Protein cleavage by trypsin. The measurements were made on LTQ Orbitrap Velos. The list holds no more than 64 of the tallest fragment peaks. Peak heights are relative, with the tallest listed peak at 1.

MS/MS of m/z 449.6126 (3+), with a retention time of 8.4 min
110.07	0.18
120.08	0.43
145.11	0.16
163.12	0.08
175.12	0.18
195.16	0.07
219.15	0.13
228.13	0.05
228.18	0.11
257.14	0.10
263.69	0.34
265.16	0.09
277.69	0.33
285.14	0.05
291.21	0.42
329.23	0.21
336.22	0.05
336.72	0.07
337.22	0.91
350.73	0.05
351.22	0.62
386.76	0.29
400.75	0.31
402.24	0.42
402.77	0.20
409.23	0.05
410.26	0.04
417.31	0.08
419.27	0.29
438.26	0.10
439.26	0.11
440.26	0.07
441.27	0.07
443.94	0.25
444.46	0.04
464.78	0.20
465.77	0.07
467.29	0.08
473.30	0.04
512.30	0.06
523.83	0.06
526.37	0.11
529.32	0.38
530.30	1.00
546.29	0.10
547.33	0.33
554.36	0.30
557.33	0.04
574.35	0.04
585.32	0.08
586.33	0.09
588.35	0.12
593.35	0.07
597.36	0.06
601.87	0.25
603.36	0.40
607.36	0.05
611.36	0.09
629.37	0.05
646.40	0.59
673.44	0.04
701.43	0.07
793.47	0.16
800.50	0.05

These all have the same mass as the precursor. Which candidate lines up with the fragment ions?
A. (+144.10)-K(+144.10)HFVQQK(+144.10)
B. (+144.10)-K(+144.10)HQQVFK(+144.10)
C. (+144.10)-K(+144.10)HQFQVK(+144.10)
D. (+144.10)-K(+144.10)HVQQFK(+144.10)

Answer: A, (+144.10)-K(+144.10)HFVQQK(+144.10).

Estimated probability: 99%
Assigned peaks: immonium H = 110.07; immonium F = 120.08; tag ion = 145.11; internal-VQ = 228.13; internal-HF-CO = 257.14; y(5)³⁺ = 265.16; b(2)²⁺ = 277.69; internal-HF = 285.14; y(1) = 291.21; b(3)²⁺ = 351.22; b(4)²⁺ = 400.75; y(2)-NH3 = 402.24; b(1) = 417.31; y(2) = 419.27; prec-NH3³⁺ = 443.94; b(5)²⁺ = 464.78; y(6)²⁺ = 465.77; a(2) = 526.37; y(3)-H2O = 529.32; y(3)-NH3 = 530.30; y(3) = 547.33; b(2) = 554.36; y(4)-NH3 = 629.37; y(4) = 646.40; a(3) = 673.44; b(3) = 701.43; y(5) = 793.47; b(4) = 800.50